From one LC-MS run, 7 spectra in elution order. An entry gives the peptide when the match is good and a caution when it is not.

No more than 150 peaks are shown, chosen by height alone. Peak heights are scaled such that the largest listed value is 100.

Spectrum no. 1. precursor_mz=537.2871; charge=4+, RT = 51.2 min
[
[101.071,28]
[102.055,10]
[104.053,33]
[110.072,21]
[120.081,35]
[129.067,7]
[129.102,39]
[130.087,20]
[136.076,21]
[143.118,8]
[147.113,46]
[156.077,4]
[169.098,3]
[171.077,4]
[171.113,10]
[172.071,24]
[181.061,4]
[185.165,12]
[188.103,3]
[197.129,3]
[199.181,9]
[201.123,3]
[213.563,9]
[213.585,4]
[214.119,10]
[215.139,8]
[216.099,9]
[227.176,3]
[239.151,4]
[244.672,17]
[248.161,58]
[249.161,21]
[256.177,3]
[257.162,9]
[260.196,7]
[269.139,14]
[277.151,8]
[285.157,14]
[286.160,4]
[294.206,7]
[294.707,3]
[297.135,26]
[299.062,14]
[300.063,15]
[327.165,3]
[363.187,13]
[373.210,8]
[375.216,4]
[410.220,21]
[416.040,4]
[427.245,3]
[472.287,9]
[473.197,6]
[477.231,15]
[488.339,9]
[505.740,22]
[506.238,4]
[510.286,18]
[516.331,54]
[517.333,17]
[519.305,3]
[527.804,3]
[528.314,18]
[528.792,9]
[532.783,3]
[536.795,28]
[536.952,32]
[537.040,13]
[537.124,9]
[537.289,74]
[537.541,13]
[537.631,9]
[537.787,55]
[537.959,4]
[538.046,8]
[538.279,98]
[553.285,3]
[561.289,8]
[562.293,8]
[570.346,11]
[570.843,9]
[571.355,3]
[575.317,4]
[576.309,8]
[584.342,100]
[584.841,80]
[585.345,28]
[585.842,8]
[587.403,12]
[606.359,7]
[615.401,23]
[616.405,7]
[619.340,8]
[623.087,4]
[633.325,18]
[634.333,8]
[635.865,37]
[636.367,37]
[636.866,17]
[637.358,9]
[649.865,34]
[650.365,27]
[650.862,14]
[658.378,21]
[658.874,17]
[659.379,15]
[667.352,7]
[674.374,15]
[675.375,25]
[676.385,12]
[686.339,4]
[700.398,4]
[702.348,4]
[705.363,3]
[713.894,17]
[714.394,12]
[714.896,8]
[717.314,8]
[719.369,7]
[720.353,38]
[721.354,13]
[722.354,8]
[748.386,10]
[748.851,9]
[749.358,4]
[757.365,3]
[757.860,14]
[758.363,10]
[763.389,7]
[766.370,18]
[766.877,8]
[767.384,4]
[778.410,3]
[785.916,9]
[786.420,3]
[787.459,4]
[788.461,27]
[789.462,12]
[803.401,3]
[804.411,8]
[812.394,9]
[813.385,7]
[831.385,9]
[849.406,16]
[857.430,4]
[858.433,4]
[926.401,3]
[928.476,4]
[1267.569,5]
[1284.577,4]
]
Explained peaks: 147.113 -> y1 +K, 248.161 -> y2 +T, 363.187 -> y3 +N[+0.9840], 477.231 -> y4 +N, 633.325 -> y6 +GV, 720.353 -> y7 +S, 766.370 -> y14²⁺, 256.177 -> b2 +VR, 516.331 -> b4 +IF, 615.401 -> b5 +V, 584.342 -> b10²⁺, 649.865 -> b11²⁺ +M, 713.894 -> b12²⁺ +Q, 785.916 -> b14²⁺ +SG, 667.352 -> b18³⁺, 129.102 -> y1-H2O, 130.087 -> y1-NH3, 702.348 -> y7-H2O, 831.385 -> y8-NH3, 757.365 -> y14-H2O²⁺, 757.860 -> y14-NH3²⁺, 239.151 -> b2-NH3, 120.081 -> b2-NH3²⁺, 488.339 -> a4, 587.403 -> a5, 532.783 -> precursor-H2O⁴⁺, 537.289 -> precursor⁴⁺, 169.098 -> internal PA, 188.103 -> internal QS-CO, 197.129 -> internal VP, 214.119 -> internal VN, 216.099 -> internal QS, 553.285 -> internal PARNN, 101.071 -> Q immonium, 104.053 -> M immonium, 249.161 -> y2 M+1, 517.333 -> b4 M+1, 537.541 -> precursor⁴⁺ M+1, 584.841 -> b10²⁺ M+1, 585.345 -> b10²⁺ M+2, 585.842 -> b10²⁺ M+3, 616.405 -> b5 M+1, 634.333 -> y6 M+1, 650.365 -> b11²⁺ M+1, 650.862 -> b11²⁺ M+2, 714.394 -> b12²⁺ M+1, 714.896 -> b12²⁺ M+2, 721.354 -> y7 M+1, 722.354 -> y7 M+2, 758.363 -> y14-NH3²⁺ M+1, 766.877 -> y14²⁺ M+1, 767.384 -> y14²⁺ M+2, 786.420 -> b14²⁺ M+1
Suggested sequence: VRIFVPARNNMQSGVNN[+0.9840]TK, probability 95%

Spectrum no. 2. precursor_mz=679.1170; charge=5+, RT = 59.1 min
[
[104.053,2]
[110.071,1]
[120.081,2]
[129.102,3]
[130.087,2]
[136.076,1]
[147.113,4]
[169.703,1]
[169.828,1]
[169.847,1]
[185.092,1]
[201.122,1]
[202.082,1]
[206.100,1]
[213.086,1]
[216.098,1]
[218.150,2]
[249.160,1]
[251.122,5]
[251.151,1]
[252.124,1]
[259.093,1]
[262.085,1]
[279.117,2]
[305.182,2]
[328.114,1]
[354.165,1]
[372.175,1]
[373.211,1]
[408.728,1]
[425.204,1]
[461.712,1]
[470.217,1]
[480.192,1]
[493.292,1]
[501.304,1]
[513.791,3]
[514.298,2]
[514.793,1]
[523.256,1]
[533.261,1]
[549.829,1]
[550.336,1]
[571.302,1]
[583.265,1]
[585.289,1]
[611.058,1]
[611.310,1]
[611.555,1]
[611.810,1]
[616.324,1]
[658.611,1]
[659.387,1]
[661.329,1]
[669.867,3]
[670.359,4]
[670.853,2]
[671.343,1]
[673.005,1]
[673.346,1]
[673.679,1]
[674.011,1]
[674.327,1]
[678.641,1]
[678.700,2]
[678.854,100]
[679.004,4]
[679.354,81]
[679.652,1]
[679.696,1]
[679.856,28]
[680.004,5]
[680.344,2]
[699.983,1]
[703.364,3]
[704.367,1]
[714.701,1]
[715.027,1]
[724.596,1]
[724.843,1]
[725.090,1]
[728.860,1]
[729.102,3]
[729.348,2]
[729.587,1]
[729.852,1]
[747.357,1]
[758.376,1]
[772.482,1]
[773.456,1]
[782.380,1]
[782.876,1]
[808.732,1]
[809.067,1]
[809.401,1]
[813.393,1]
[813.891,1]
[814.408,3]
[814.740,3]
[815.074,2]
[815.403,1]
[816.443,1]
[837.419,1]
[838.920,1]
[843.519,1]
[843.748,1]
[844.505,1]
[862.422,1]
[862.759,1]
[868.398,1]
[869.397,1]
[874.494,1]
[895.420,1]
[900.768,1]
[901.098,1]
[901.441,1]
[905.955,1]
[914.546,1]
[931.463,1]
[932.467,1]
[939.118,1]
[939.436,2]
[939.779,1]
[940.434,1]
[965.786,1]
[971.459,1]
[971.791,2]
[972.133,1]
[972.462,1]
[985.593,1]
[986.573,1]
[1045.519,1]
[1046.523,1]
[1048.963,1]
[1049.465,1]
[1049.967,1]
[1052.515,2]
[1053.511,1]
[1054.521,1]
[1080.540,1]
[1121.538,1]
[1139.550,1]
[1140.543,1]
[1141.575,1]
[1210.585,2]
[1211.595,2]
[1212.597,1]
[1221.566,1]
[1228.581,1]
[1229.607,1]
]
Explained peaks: 147.113 -> y1 +K, 373.211 -> y3 +PE, 501.304 -> y4 +K, 251.151 -> y4²⁺, 616.324 -> y5 +D, 703.364 -> y6 +S, 816.443 -> y7 +I, 408.728 -> y7²⁺, 931.463 -> y8 +D, 1045.519 -> y9 +N, 523.256 -> y9²⁺, 714.701 -> y19³⁺, 758.376 -> y20³⁺ +M, 814.408 -> y22³⁺ +PA, 862.422 -> y24³⁺ +GS, 900.768 -> y25³⁺ +N[+0.9840], 939.118 -> y26³⁺ +D, 971.459 -> y27³⁺ +P, 279.117 -> b2 +MF, 480.192 -> b4 +SN, 129.102 -> y1-H2O, 130.087 -> y1-NH3, 1141.575 -> y10-NH3, 251.122 -> a2, 328.114 -> internal PDN[+0.9840], 104.053 -> M immonium, 110.071 -> H immonium, 120.081 -> F immonium, 252.124 -> a2 M+1, 704.367 -> y6 M+1, 814.740 -> y22³⁺ M+1, 815.074 -> y22³⁺ M+2, 815.403 -> y22³⁺ M+3, 862.759 -> y24³⁺ M+1, 901.098 -> y25³⁺ M+1, 901.441 -> y25³⁺ M+2, 932.467 -> y8 M+1, 971.791 -> y27³⁺ M+1, 972.133 -> y27³⁺ M+2, 972.462 -> y27³⁺ M+3, 1046.523 -> y9 M+1
Suggested sequence: MFSNPDN[+0.9840]GSPAMTHRNLTSSSLNDISDKPEK, probability 60% or MFSNPDNGSPAMTHRN[+0.9840]LTSSSLNDISDKPEK, probability 15%

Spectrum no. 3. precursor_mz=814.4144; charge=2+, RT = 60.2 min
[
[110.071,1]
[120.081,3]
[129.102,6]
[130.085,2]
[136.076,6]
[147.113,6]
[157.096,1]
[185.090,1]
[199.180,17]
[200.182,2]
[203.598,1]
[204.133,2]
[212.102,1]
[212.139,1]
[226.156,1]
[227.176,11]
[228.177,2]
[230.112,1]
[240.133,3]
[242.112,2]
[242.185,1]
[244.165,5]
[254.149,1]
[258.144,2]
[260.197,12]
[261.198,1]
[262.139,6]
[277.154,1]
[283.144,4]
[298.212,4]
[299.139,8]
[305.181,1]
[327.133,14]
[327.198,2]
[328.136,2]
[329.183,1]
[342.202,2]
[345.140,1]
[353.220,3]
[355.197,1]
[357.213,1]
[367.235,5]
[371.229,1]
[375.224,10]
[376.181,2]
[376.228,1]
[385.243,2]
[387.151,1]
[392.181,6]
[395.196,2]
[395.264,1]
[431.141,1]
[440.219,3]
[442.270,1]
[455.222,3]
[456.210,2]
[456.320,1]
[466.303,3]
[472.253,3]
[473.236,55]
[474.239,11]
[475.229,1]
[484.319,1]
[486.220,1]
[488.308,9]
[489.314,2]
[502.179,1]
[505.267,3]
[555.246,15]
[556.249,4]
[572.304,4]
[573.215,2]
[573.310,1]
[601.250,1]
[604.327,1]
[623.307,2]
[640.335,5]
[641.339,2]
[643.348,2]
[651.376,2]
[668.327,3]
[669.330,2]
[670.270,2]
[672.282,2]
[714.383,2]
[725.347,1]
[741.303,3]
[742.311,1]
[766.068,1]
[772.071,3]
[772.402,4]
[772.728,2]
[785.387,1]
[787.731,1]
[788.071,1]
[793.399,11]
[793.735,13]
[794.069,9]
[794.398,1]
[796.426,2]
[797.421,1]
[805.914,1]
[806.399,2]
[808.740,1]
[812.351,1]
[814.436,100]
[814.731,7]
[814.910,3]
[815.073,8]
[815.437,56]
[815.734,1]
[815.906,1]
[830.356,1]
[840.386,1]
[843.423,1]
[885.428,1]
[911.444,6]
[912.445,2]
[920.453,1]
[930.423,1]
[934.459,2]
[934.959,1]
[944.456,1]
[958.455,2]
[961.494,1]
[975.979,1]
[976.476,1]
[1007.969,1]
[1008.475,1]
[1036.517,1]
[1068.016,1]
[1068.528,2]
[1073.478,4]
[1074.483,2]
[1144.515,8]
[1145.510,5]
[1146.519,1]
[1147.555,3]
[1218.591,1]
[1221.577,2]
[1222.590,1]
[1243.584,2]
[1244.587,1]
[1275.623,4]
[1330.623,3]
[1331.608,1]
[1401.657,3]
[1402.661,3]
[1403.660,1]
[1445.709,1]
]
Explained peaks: 147.113 -> y1 +K, 262.139 -> y2 +N[+0.9840], 376.181 -> y3 +N, 473.236 -> y4 +P, 572.304 -> y5 +V, 643.348 -> y6 +A, 714.383 -> y7 +A, 843.423 -> y8 +E, 958.455 -> y9 +D, 1073.478 -> y10 +D, 1144.515 -> y11 +A, 1243.584 -> y12 +V, 1330.623 -> y13 +S, 1401.657 -> y14 +A, 227.176 -> b2 +LI, 298.212 -> b3 +A, 385.243 -> b4 +S, 484.319 -> b5 +V, 129.102 -> y1-H2O, 130.085 -> y1-NH3, 456.210 -> y4-NH3, 367.235 -> b4-H2O, 466.303 -> b5-H2O, 199.180 -> a2, 456.320 -> a5, 805.914 -> precursor-NH3²⁺, 240.133 -> internal ASV-H2O, 258.144 -> internal ASV, 327.133 -> internal PNN[+0.9840], 329.183 -> internal ASVA, 371.229 -> internal IASV, 387.151 -> internal DEAA, 431.141 -> internal ADDE, 200.182 -> a2 M+1, 228.177 -> b2 M+1, 328.136 -> internal PNN[+0.9840] M+1, 474.239 -> y4 M+1, 573.310 -> y5 M+1, 1074.483 -> y10 M+1, 1145.510 -> y11 M+1, 1146.519 -> y11 M+2, 1244.587 -> y12 M+1, 1402.661 -> y14 M+1, 1403.660 -> y14 M+2
Suggested sequence: LIASVADDEAAVPNN[+0.9840]K, probability 98%

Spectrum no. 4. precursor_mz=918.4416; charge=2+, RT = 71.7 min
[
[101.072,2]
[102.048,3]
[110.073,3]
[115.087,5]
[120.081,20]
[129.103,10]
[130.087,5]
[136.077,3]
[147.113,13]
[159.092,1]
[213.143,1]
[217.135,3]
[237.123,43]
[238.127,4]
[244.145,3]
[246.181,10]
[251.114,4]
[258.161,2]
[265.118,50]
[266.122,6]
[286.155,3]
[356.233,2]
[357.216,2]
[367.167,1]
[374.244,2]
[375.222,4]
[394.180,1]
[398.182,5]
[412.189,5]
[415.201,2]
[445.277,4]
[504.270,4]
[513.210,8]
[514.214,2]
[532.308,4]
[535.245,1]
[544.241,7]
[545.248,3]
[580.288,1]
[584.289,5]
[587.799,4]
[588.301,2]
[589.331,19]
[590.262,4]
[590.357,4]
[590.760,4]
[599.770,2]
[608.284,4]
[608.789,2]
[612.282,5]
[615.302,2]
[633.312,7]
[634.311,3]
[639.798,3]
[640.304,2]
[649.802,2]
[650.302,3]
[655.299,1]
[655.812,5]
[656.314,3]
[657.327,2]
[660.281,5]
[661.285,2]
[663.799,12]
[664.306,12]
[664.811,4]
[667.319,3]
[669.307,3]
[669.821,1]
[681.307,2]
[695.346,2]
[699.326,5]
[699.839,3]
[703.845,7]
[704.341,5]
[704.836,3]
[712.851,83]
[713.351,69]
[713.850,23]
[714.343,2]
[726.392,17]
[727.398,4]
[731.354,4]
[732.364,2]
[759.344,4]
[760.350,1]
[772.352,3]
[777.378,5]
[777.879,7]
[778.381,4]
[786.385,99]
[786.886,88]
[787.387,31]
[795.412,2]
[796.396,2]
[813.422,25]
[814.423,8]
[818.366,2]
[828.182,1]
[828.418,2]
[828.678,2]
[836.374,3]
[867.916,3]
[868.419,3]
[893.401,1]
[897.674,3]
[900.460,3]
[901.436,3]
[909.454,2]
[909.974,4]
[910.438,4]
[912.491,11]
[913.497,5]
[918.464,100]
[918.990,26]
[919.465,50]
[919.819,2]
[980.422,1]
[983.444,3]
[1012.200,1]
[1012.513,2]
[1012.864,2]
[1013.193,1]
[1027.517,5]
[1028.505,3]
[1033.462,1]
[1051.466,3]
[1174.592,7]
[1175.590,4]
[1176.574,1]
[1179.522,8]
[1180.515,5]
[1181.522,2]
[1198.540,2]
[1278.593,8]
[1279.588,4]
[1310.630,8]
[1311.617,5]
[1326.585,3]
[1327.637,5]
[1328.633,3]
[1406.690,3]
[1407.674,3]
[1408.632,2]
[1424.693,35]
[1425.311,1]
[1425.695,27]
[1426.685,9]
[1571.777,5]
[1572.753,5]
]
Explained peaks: 147.113 -> y1 +K, 246.181 -> y2 +V, 374.244 -> y3 +Q, 445.277 -> y4 +A, 532.308 -> y5 +S, 589.331 -> y6 +G, 726.392 -> y7 +H, 813.422 -> y8 +S, 912.491 -> y9 +V, 1027.517 -> y10 +D, 1174.592 -> y11 +F, 587.799 -> y11²⁺, 1327.637 -> y12 +H[+15.9949], 1424.693 -> y13 +P, 712.851 -> y13²⁺, 786.385 -> y14²⁺ +F, 867.916 -> y15²⁺ +Y, 265.118 -> b2 +TY, 412.189 -> b3 +F, 129.103 -> y1-H2O, 130.087 -> y1-NH3, 356.233 -> y3-H2O, 357.216 -> y3-NH3, 795.412 -> y8-H2O, 796.396 -> y8-NH3, 655.812 -> y12-NH3²⁺, 1406.690 -> y13-H2O, 1407.674 -> y13-NH3, 703.845 -> y13-H2O²⁺, 777.378 -> y14-H2O²⁺, 777.879 -> y14-NH3²⁺, 394.180 -> b3-H2O, 237.123 -> a2, 251.114 -> internal PH[+15.9949], 398.182 -> internal FPH[+15.9949], 513.210 -> internal PH[+15.9949]FD, 545.248 -> internal FPH[+15.9949]F, 612.282 -> internal PH[+15.9949]FDV, 101.072 -> Q immonium, 110.073 -> H immonium, 120.081 -> F immonium, 136.077 -> Y immonium, 238.127 -> a2 M+1, 266.122 -> b2 M+1, 514.214 -> internal PH[+15.9949]FD M+1, 588.301 -> y11²⁺ M+1, 656.314 -> y12-NH3²⁺ M+1, 704.341 -> y13-H2O²⁺ M+1, 713.351 -> y13²⁺ M+1, 713.850 -> y13²⁺ M+2, 727.398 -> y7 M+1, 778.381 -> y14-NH3²⁺ M+1, 786.886 -> y14²⁺ M+1, 787.387 -> y14²⁺ M+2, 814.423 -> y8 M+1, 868.419 -> y15²⁺ M+1, 913.497 -> y9 M+1, 1175.590 -> y11 M+1, 1328.633 -> y12 M+1, 1425.695 -> y13 M+1
Suggested sequence: TYFPH[+15.9949]FDVSHGSAQVK, probability 85%

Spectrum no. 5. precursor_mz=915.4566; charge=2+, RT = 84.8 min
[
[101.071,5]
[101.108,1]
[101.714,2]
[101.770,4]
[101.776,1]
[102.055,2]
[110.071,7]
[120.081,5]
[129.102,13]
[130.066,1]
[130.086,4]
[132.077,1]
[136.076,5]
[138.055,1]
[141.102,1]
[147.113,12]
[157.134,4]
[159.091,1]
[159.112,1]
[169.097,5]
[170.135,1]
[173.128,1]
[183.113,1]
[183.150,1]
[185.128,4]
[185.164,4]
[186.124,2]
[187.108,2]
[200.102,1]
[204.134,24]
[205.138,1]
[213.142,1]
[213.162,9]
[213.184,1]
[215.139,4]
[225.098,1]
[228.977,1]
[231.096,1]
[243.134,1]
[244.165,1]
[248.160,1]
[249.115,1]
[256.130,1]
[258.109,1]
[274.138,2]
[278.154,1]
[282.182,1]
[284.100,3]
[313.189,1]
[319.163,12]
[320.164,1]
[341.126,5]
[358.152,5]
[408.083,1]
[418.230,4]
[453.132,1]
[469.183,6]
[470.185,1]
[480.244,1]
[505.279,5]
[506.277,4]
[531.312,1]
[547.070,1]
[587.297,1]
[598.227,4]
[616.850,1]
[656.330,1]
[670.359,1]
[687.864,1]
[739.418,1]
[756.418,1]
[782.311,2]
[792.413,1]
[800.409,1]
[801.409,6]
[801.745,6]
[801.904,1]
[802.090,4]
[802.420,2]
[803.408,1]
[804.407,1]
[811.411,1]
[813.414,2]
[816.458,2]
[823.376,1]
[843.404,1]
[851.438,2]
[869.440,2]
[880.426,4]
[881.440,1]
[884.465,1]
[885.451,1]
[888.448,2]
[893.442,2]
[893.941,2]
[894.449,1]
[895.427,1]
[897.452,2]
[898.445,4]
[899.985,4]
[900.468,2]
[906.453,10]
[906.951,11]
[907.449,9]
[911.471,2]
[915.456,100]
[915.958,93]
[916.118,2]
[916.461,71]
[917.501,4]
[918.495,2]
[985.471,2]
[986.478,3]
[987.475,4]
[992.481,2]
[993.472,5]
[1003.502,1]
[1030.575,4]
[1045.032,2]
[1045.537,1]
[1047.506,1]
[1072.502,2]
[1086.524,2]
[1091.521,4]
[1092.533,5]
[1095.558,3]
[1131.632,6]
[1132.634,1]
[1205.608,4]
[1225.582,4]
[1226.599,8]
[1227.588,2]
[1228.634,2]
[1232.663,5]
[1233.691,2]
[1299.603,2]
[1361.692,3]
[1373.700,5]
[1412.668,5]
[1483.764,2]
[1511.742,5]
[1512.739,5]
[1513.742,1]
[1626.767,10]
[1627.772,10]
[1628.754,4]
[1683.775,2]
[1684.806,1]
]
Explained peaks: 147.113 -> y1 +K, 204.134 -> y2 +G, 319.163 -> y3 +D, 418.230 -> y4 +V, 531.312 -> y5 +L, 816.458 -> y7 +RE, 917.501 -> y8 +T, 1030.575 -> y9 +L, 1131.632 -> y10 +T, 1232.663 -> y11 +T, 616.850 -> y11²⁺, 358.152 -> b3 +WNG, 469.183 -> b4 +Q[-17.0265], 598.227 -> b5 +E, 1299.603 -> b11, 1412.668 -> b12 +L, 1511.742 -> b13 +V, 1626.767 -> b14 +D, 1683.775 -> b15 +G, 129.102 -> y1-H2O, 130.086 -> y1-NH3, 186.124 -> y2-H2O, 187.108 -> y2-NH3, 900.468 -> y8-NH3, 813.414 -> y15-H2O²⁺, 284.100 -> b2-NH3, 341.126 -> b3-NH3, 782.311 -> b7-H2O, 906.453 -> precursor-H2O²⁺, 915.456 -> precursor²⁺, 185.164 -> internal LV-CO, 213.162 -> internal LV, 215.139 -> internal TL, 231.096 -> internal ET, 243.134 -> internal EL, 101.108 -> K immonium, 102.055 -> E immonium, 159.091 -> W immonium, 205.138 -> y2 M+1, 320.164 -> y3 M+1, 470.185 -> b4 M+1, 906.951 -> precursor-H2O²⁺ M+1, 907.449 -> precursor-H2O²⁺ M+2, 915.958 -> precursor²⁺ M+1, 916.461 -> precursor²⁺ M+2, 1132.634 -> y10 M+1, 1512.739 -> b13 M+1, 1513.742 -> b13 M+2, 1627.772 -> b14 M+1
Suggested sequence: WNGQ[-17.0265]ETTLTRELVDGK, probability 50% or WN[-17.0265]GQETTLTRELVDGK, probability 15%

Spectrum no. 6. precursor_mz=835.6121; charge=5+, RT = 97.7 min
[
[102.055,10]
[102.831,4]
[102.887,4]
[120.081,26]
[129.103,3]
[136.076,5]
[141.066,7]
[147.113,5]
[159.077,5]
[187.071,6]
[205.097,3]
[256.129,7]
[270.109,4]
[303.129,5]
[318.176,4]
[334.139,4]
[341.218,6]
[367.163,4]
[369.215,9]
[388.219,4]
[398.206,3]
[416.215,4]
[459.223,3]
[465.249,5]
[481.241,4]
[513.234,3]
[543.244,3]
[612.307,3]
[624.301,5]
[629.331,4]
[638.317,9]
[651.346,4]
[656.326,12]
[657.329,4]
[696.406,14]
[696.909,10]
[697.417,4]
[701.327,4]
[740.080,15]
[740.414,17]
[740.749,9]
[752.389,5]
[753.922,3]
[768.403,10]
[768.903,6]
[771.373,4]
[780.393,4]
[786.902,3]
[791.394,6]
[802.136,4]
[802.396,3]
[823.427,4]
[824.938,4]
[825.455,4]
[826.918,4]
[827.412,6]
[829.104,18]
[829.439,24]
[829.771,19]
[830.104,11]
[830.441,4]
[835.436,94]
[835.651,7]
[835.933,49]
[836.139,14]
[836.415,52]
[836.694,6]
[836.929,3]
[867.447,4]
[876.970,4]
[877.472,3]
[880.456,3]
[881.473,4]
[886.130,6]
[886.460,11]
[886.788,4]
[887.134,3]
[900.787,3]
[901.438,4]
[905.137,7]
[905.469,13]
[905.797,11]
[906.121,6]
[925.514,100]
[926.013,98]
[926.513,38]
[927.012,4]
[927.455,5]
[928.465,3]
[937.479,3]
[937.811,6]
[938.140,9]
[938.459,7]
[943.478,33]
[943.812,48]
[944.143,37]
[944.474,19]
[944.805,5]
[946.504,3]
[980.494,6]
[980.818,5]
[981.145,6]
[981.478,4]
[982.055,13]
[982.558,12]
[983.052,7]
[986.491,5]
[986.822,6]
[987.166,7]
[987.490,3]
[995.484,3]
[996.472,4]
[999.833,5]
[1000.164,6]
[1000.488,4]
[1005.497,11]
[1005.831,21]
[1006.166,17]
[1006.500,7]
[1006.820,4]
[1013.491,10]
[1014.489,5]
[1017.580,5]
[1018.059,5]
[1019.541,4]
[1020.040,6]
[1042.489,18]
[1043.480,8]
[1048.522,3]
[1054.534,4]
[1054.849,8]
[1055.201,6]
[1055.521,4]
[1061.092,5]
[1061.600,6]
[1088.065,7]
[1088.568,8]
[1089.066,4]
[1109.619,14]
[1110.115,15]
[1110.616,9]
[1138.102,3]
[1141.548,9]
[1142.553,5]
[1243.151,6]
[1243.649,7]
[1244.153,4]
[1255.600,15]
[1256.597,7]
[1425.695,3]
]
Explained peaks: 147.113 -> y1 +K, 768.403 -> y14²⁺, 824.938 -> y15²⁺ +L, 881.473 -> y16²⁺ +I, 1019.541 -> y18²⁺ +FE, 1088.065 -> y19²⁺ +H, 1243.151 -> y22²⁺ +PNV, 829.104 -> y22³⁺, 886.130 -> y24³⁺ +GN, 905.137 -> y25³⁺ +G, 943.478 -> y26³⁺ +N[+0.9840], 986.491 -> y27³⁺ +E, 1005.497 -> y28³⁺ +G, 1054.534 -> y29³⁺ +F, 656.326 -> b8, 771.373 -> b9 +D, 1013.491 -> b11 +LE, 129.103 -> y1-H2O, 937.479 -> y17-NH3²⁺, 481.241 -> b6-NH3, 638.317 -> b8-H2O, 995.484 -> b11-H2O, 996.472 -> b11-NH3, 334.139 -> internal EFG, 102.055 -> E immonium, 120.081 -> F immonium, 136.076 -> Y immonium, 657.329 -> b8 M+1, 768.903 -> y14²⁺ M+1, 829.439 -> y22³⁺ M+1, 829.771 -> y22³⁺ M+2, 830.104 -> y22³⁺ M+3, 886.460 -> y24³⁺ M+1, 886.788 -> y24³⁺ M+2, 905.469 -> y25³⁺ M+1, 905.797 -> y25³⁺ M+2, 943.812 -> y26³⁺ M+1, 944.143 -> y26³⁺ M+2, 944.474 -> y26³⁺ M+3, 986.822 -> y27³⁺ M+1, 1005.831 -> y28³⁺ M+1, 1006.166 -> y28³⁺ M+2, 1006.500 -> y28³⁺ M+3, 1014.489 -> b11 M+1, 1020.040 -> y18²⁺ M+1, 1088.568 -> y19²⁺ M+1, 1089.066 -> y19²⁺ M+2, 1243.649 -> y22²⁺ M+1, 1244.153 -> y22²⁺ M+2
Suggested sequence: GGVNGLTGDLEFGEN[+0.9840]GGNPNVHFEILGTNYGEELGRGVRK, probability 65% or GGVNGLTGDLEFGENGGN[+0.9840]PNVHFEILGTNYGEELGRGVRK, probability 10%

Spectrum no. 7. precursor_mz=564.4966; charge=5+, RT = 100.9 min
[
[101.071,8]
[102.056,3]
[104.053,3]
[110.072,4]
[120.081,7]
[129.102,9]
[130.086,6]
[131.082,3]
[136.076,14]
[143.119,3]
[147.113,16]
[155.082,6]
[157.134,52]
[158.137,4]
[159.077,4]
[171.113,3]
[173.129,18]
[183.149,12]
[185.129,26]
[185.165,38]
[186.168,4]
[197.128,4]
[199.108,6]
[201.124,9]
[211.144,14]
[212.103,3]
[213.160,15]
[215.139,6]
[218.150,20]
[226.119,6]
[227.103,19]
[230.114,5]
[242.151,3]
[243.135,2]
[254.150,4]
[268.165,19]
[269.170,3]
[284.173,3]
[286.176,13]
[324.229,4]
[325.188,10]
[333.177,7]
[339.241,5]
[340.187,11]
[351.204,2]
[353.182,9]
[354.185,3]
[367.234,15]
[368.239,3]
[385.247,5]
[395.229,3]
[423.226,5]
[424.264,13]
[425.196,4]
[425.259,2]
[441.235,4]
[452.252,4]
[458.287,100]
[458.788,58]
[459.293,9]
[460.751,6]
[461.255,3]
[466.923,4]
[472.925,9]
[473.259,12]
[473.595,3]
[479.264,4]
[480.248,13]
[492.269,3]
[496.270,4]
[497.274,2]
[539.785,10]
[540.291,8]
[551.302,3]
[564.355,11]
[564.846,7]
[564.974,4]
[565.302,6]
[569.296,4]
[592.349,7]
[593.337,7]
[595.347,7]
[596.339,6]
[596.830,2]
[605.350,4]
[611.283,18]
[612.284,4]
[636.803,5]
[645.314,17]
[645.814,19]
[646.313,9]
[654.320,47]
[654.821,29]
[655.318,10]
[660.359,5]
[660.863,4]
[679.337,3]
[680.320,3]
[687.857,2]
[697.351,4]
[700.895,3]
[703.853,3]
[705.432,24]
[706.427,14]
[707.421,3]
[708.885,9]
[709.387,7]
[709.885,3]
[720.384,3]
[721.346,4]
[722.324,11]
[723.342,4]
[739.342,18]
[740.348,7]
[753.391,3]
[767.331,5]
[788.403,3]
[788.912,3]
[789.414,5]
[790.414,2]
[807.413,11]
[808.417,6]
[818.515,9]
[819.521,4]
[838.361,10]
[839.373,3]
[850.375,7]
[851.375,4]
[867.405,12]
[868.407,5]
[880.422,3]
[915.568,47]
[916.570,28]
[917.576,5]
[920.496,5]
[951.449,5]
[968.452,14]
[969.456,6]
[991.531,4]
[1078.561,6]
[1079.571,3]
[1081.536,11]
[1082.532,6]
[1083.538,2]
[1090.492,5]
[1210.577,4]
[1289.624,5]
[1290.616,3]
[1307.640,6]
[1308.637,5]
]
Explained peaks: -
Suggested sequence: unknown

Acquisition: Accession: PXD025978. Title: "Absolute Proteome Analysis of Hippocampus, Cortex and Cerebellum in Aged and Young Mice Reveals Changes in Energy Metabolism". The sample analysed here came from Mus musculus. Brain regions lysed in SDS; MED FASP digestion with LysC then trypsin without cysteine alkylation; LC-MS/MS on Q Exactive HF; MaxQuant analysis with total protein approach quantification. Recorded for this sample: strain: C57BL/10J; extract: SDS lysate, MED FASP LysC and trypsin digest. Peptides were produced with trypsin as the protease. The instrument was Q Exactive HF, and the fragmentation method was HCD.